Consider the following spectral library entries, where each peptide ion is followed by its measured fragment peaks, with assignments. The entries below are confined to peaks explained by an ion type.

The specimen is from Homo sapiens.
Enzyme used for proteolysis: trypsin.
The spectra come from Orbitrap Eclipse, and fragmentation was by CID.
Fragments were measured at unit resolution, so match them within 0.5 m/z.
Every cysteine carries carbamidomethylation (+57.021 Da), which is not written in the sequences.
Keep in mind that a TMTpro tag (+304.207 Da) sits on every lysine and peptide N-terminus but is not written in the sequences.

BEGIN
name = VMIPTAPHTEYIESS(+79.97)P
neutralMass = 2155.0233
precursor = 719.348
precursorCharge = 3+
m/z,intensité,attribution
370.1,8,y3
481.1,7,y4-H2O
499.2,15,y4
648.4,13,b3
686.9,76,parent-H3PO4³⁺
691.5,17,b10²⁺
754.9,18,y13²⁺
773.1,24,b11²⁺
829.7,100,b12²⁺
894.3,67,b13²⁺
937.7,31,b14²⁺
972.3,63,b15-H3PO4²⁺
END
Confidence: 0.95